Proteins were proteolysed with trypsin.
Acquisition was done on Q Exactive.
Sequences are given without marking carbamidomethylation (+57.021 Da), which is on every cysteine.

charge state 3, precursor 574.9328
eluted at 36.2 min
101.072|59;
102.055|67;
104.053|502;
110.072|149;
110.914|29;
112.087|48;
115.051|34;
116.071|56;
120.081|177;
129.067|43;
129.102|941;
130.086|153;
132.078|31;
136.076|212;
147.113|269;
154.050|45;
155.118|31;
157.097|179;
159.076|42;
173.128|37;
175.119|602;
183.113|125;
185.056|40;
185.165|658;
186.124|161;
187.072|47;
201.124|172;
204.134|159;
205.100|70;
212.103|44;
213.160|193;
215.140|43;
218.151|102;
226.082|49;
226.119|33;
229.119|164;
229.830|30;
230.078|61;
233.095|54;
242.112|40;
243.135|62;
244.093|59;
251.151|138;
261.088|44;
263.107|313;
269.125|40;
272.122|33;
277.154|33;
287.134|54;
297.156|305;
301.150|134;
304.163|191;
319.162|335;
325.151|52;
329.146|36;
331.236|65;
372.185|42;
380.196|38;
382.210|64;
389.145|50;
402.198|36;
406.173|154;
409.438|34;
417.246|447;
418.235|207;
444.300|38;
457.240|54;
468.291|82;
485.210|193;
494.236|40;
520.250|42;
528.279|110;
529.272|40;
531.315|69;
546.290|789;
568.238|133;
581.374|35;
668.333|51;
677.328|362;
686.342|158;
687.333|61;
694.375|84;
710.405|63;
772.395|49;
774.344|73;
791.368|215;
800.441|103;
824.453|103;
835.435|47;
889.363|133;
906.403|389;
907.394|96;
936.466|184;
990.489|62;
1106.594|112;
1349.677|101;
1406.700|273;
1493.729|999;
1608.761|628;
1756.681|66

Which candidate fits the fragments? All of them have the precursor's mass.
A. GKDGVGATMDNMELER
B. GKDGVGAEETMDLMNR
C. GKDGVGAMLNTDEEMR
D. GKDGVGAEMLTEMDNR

Answer: A

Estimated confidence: 99%
Peaks accounted for: y4 = 546.290, y1 = 175.119, immonium M = 104.053, y3 = 417.246, y7 = 906.403, y5 = 677.328, y6 = 791.368, y2 = 304.163, b2 = 186.124, b8 = 686.342, b3 = 301.150, y7-NH3 = 889.363, y4-H2O = 528.279, y6-NH3 = 774.344, immonium E = 102.055, b5 = 457.240, y2-NH3 = 287.134, b8-H2O = 668.333, immonium R-NH3 = 112.087, int. DGVG = 329.146, int. DGV = 272.122
Probably mixed in: IDSGGGEVFASEEIRR [z=3] - b2 = 229.119, y9 = 1106.594, y12 = 1349.677, y13 = 1406.700, y14 = 1493.729, y15 = 1608.761